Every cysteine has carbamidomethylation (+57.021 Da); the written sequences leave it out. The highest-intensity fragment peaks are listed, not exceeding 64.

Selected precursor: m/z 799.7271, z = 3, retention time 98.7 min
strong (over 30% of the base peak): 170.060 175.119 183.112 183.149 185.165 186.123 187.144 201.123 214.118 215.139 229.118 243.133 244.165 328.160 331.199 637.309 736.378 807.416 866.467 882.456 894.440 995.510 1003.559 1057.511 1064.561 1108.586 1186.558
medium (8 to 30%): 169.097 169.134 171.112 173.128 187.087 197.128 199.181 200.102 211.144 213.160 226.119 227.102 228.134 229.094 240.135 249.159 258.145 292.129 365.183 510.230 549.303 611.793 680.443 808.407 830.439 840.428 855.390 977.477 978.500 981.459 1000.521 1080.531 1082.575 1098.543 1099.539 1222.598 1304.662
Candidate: EVEGKTPEEVIEYSAVFWER [fairly confident, 90%]
Modifications: none; Chemical formula: C109H161N25O36; Monoisotopic mass: 2396.1536 Da; Precursor error: +2.4 ppm; Backbone bonds with an ion: 9 of 19; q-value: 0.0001; Observed mass: 2396.159 Da
Peak identities:
y1+	175.12
y4+	637.31
y5+	736.38
y6+	807.42
y7+	894.44
y8+	1057.51
y9+	1186.56
b2+	229.12
b10+	1098.54
b9-H2O+	981.46
b10-H2O+	1080.53
a2+	201.12
int SAV-H2O	240.14
int SAV	258.15
b10+ M+1	1099.54

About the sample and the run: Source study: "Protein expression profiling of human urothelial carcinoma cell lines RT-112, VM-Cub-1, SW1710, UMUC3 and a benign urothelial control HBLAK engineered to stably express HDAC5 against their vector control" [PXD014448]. Organism: Homo sapiens. Enzyme used for proteolysis: trypsin. Spectra were recorded on Q Exactive using HCD fragmentation.